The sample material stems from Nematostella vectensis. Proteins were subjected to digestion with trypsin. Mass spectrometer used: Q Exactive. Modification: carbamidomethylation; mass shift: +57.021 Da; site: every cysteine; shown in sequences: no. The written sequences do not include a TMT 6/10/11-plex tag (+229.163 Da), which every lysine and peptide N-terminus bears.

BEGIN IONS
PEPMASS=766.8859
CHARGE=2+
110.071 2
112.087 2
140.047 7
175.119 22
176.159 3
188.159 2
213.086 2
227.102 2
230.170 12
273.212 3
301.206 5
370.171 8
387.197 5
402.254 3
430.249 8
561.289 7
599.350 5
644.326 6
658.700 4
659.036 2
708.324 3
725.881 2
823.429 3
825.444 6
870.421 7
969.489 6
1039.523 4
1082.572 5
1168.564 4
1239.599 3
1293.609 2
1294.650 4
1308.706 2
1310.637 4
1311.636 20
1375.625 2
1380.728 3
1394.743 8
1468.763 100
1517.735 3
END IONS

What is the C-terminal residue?
The residue is arginine (R).

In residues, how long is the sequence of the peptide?
11 amino acid residues.

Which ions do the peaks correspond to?
175.119 → y1
387.197 → y3
599.350 → y5
825.444 → y7
301.206 → b1
430.249 → b2
561.289 → b3
708.324 → b4
370.171 → y3-NH3
1039.523 → y9-CH4SO
1168.564 → y10-CH4SO
644.326 → b4-CH4SO
870.421 → b6-CH4SO
969.489 → b7-CH4SO
1082.572 → b8-CH4SO
1294.650 → b10-CH4SO
273.212 → a1
402.254 → a2
112.087 → imm R-NH3
230.170 → cleaved tag

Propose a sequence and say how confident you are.
AEMM(ox)PEVLPDR
Confidence: 98%

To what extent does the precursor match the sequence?
Using the theoretical m/z of 766.8861, one obtains an error of -0.3 ppm.

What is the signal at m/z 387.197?
mz=387.197; ion=y3; description=the last 3 residues (PDR), charge 1+

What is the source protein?
Thypedin (NEMVEDRAFT_v1g238389, A7RHW3), residues 116 to 126.